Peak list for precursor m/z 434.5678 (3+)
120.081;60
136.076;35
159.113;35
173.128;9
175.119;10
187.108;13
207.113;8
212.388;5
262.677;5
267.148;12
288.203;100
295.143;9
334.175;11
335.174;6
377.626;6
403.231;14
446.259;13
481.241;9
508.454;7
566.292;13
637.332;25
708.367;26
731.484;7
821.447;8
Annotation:
y1: 175.119
y2: 288.203
y3: 403.231
y4: 566.292
y5: 637.332
y6: 708.367
y7: 821.447
b2: 187.108
b3: 334.175
b4: 481.241
a2: 159.113
FF-CO internal: 267.148
FF internal: 295.143
Imm-F: 120.081
Imm-Y: 136.076
Suggested sequence: SVFFLAAYDLR
Confidence in the match: 0.99
Chemical formula: C63H92N14O16 | Intensity explained: 85% | Bonds covered: 9 of 10 | Observed mass: 1300.682 Da | Residues whose order the peaks leave open: S1-V2

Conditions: In terms of species, the sample is from Homo sapiens. For these spectra the fragmentation method was HCD.